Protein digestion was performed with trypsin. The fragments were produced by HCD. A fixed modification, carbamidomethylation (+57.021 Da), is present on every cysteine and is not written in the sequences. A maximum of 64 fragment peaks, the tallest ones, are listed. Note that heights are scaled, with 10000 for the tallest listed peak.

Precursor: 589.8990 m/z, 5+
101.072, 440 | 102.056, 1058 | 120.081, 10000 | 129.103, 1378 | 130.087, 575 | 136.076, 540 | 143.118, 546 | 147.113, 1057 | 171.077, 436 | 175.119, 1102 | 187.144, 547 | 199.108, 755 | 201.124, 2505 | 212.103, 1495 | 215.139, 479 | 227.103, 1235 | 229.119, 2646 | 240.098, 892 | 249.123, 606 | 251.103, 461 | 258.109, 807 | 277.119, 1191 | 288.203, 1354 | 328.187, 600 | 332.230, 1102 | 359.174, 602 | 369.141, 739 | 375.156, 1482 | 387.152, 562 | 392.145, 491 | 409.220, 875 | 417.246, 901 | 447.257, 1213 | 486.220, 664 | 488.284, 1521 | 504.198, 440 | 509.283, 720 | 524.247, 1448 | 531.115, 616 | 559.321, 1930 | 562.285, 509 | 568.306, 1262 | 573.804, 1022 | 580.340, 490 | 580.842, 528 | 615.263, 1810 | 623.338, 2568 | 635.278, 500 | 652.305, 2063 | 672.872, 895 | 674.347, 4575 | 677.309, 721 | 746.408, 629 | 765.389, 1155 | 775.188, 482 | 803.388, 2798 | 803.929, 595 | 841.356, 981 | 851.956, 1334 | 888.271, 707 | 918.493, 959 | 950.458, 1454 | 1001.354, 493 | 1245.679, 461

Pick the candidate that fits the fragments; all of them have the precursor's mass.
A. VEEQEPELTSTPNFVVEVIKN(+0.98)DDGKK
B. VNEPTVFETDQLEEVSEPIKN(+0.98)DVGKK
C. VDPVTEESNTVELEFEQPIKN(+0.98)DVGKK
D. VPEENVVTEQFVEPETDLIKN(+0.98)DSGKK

Which one? A, VEEQEPELTSTPNFVVEVIKN(+0.98)DDGKK. Matching b and y ions: 18 for A, 2 for B, 2 for C and 2 for D.

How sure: very strong, 99%
Ions assigned: 101.072 = Q immonium, 102.056 = E immonium, 120.081 = F immonium, 129.103 = y1-H2O, 130.087 = y1-NH3, 147.113 = y1, 187.144 = internal LT-CO, 199.108 = internal TP, 201.124 = a2, 212.103 = internal PN, 215.139 = internal LT, 227.103 = internal EP, 229.119 = b2, 240.098 = internal EQ-H2O, 258.109 = internal EQ, 328.187 = internal VVE, 332.230 = y3, 359.174 = internal PNF, 369.141 = internal EEQ-H2O, 387.152 = internal EEQ, 447.257 = y4, 486.220 = b4, 509.283 = y9²⁺, 562.285 = y5, 568.306 = y15³⁺, 573.804 = y10²⁺, 615.263 = b5, 623.338 = y11²⁺, 672.872 = y12²⁺, 677.309 = y6, 746.408 = y13²⁺, 841.356 = b7, 851.956 = y15²⁺, 918.493 = y8, 1245.679 = y11